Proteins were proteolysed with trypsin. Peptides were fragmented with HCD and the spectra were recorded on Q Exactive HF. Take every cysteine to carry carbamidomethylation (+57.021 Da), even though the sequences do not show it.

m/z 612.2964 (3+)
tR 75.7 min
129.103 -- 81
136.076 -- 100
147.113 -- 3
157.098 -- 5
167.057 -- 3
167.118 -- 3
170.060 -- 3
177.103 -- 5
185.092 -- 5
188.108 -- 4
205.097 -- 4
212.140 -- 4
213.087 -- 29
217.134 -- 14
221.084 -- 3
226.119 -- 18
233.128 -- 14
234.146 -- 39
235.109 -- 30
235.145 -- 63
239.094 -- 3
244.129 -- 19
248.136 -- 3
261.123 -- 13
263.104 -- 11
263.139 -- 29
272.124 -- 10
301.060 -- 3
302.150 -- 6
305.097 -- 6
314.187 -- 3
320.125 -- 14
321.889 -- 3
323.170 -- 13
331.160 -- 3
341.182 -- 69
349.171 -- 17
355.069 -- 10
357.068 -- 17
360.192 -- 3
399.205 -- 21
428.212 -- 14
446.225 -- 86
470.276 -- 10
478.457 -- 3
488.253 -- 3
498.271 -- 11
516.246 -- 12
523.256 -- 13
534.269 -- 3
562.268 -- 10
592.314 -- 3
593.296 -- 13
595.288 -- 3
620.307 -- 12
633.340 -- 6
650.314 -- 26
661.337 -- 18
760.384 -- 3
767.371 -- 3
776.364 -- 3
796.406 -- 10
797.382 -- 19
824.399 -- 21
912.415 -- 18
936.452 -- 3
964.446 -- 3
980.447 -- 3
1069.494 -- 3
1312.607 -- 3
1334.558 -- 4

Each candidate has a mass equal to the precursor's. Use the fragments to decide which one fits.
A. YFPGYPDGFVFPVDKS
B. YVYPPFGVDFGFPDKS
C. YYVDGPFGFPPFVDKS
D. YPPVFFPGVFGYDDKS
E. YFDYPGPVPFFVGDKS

Choice B (YVYPPFGVDFGFPDKS). b and y ions with a match: 3 for A, 13 for B, 2 for C, 3 for D and 3 for E.

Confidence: very strong, 98%
Interpreted peaks:
234.15 → y2
349.17 → y3
446.23 → y4
593.30 → y5
650.31 → y6
797.38 → y7
912.42 → y8
1312.61 → y12
263.14 → b2
523.26 → b4
620.31 → b5
767.37 → b6
824.40 → b7
331.16 → y3-H2O
428.21 → y4-H2O
235.15 → a2
592.31 → a5
796.41 → a7
129.10 → internal-GV-CO
157.10 → internal-GV
177.10 → internal-FG-CO
185.09 → internal-PD-CO
205.10 → internal-FG
213.09 → internal-PD
233.13 → internal-YP-CO
235.11 → internal-DF-CO
244.13 → internal-DK
261.12 → internal-YP
263.10 → internal-DF
272.12 → internal-GVD
302.15 → internal-PFG
320.13 → internal-DFG
341.18 → internal-PDK
360.19 → internal-VYP
399.21 → internal-PPFG
488.25 → internal-FPDK
498.27 → internal-PPFGV
516.25 → internal-PFGVD
136.08 → Y immonium